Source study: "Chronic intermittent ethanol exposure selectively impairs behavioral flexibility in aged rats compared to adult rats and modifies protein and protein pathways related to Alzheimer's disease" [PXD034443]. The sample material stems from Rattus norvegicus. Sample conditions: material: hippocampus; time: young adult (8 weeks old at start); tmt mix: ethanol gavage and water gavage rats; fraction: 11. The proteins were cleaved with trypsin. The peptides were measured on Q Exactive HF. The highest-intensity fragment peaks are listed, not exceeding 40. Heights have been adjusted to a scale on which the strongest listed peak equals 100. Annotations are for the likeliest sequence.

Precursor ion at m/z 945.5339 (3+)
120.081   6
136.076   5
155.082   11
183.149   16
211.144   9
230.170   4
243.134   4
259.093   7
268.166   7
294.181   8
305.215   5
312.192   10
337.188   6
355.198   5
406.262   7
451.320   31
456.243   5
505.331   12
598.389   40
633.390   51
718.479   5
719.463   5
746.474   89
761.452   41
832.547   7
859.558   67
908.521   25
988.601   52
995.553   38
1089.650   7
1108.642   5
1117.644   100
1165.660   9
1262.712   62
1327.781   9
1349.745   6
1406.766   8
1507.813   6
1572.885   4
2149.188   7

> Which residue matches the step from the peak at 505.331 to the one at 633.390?
The observed gap, 128.059, agrees with the residue mass of glutamine (Q), 128.059.

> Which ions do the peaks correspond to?
451.320,y1
598.389,y2
761.452,y3
908.521,y4
995.553,y5
1108.642,y6
1165.660,y7
1262.712,y8
1349.745,y9
1406.766,y10
1507.813,y11
406.262,b1
505.331,b2
633.390,b3
746.474,b4
859.558,b5
988.601,b6
1117.644,b7
1327.781,b9
1572.885,b12
718.479,a4
1089.650,a7
155.082,internal-PG
183.149,internal-PI-CO
211.144,internal-PI
243.134,internal-IE
259.093,internal-EE
268.166,internal-PGL
294.181,internal-PIT-H2O
312.192,internal-PIT
355.198,internal-SPGL
456.243,internal-PITGS
120.081,immonium F
136.076,immonium Y
305.215,intact tag

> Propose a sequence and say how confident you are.
[TMTpro]-TVQLIEEPITGSPGLSFYFK[TMTpro] (99%)

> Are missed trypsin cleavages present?
Missed cleavages: none.

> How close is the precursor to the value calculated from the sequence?
The mass error is +1.3 ppm, as the calculated m/z is 945.5327.

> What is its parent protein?
Beta-mannosidase (Manba, Q4FZV0), residues 325 to 344.